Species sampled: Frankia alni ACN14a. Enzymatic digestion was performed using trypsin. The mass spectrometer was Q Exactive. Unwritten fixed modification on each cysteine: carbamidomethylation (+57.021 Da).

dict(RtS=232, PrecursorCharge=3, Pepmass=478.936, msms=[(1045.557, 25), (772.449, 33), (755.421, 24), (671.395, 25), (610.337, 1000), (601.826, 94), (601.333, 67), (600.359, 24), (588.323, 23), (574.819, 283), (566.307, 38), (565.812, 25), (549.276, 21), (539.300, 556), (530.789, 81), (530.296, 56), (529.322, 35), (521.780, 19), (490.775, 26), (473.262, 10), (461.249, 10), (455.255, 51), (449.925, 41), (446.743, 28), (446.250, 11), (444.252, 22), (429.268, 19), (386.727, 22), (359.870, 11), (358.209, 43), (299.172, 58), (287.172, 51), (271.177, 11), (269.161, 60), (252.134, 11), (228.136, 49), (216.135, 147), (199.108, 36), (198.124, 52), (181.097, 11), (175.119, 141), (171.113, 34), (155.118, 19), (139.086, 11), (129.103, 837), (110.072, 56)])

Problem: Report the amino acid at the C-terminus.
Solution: R, that is, arginine.

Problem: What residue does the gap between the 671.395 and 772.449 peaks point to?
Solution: The spacing comes out at 101.054. That corresponds to threonine (T), residue mass 101.048.

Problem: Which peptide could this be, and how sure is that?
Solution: {"SKAAPAHTAAPTRR": 0.99}

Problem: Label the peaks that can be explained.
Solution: y(1) at 175.119, y(4) at 529.322, y(5) at 600.359, y(6) at 671.395, y(7) at 772.449, y(7)^2 at 386.727, y(9)^2 at 490.775, y(10)^2 at 539.300, y(11)^2 at 574.819, y(12)^2 at 610.337, y(13)^3 at 449.925, b(2) at 216.135, b(3) at 287.172, b(4) at 358.209, b(5)^2 at 228.136, y(7)-NH3 at 755.421, y(8)-H2O^2 at 446.250, y(8)-NH3^2 at 446.743, y(10)-H2O^2 at 530.296, y(10)-NH3^2 at 530.789, y(11)-H2O^2 at 565.812, y(11)-NH3^2 at 566.307, y(12)-H2O^2 at 601.333, y(12)-NH3^2 at 601.826, b(2)-H2O at 198.124, b(2)-NH3 at 199.108, b(3)-H2O at 269.161, prec-NH3^3 at 473.262, int. KAA at 271.177, int. PAHTAA at 549.276, imm H at 110.072